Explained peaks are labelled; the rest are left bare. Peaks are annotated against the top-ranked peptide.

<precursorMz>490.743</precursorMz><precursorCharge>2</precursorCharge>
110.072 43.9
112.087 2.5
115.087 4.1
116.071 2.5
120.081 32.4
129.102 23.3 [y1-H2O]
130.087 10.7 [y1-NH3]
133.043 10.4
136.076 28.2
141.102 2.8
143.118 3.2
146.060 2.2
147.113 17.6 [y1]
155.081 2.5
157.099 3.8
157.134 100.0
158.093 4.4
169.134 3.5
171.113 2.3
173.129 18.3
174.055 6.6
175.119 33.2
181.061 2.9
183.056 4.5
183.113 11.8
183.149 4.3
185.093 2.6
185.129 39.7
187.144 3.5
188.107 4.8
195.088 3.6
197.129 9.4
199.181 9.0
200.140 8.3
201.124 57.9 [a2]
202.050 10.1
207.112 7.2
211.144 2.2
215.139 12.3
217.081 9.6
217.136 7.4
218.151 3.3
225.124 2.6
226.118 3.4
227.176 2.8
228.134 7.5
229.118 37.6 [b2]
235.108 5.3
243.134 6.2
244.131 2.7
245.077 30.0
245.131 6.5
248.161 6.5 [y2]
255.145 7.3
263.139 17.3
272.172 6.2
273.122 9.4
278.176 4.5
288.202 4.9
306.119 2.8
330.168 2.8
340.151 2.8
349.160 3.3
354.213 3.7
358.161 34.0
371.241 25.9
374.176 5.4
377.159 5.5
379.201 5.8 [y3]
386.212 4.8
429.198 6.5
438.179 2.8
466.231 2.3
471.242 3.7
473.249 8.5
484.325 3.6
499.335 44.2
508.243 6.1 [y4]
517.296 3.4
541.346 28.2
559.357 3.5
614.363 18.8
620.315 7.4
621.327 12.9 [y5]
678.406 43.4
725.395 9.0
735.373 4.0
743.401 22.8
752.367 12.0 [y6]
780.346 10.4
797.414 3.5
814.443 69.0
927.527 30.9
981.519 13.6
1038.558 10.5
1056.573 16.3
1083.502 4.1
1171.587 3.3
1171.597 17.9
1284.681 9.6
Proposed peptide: DLMIEMTK
Confidence: very likely
Molecular formula: C41H73N9O14S2
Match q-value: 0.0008

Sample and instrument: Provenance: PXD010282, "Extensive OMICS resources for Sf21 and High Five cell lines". The study covers Spodoptera frugiperda and Trichoplusia ni. Experimental condition: strain: Sf21; material: cells; extract: tryptic peptides, high pH reversed-phase prefractionated; method: MaxQuant Andromeda peak list, HCD FTMS. The digestion used trypsin. These are deconvoluted peaks, so an ion of higher charge, the precursor included, can appear at its 1+ m/z.